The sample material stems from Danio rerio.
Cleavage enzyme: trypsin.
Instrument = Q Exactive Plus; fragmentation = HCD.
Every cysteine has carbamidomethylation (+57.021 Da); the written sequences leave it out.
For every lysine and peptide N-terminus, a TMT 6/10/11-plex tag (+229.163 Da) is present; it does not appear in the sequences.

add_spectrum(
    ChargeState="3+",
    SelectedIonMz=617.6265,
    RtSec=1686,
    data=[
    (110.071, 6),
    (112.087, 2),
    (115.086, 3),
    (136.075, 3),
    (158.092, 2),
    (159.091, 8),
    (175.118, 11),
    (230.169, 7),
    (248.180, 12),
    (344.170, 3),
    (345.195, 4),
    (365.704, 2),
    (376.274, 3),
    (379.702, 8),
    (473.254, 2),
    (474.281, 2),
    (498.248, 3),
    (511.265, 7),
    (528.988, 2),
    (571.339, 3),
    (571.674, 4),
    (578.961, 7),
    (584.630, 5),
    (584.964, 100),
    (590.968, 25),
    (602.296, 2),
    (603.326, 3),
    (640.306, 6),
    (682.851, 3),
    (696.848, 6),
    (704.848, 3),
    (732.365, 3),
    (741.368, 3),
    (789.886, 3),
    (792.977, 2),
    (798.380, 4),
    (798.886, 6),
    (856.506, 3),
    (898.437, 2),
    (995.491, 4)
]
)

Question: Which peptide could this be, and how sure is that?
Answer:
  DQERPPS(+79.97)EELWR: high

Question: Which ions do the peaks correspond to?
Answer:
immonium R-NH3: 112.09
y1-NH3: 158.09
immonium W: 159.09
y1: 175.12
tag ion: 230.17
y2-NH3: 344.17
b1: 345.20
b4²⁺: 379.70
b2: 473.25
y3: 474.28
y8-H3PO4²⁺: 498.25
b7-H3PO4²⁺: 511.27
p-H3PO4³⁺: 584.96
b3: 602.30
y4: 603.33
b9-H3PO4²⁺: 640.31
b10-H3PO4²⁺: 696.85
y11-H3PO4²⁺: 704.85
y5: 732.37
b4-NH3: 741.37
b11-H3PO4²⁺: 789.89
y7-H3PO4: 898.44
y8-H3PO4: 995.49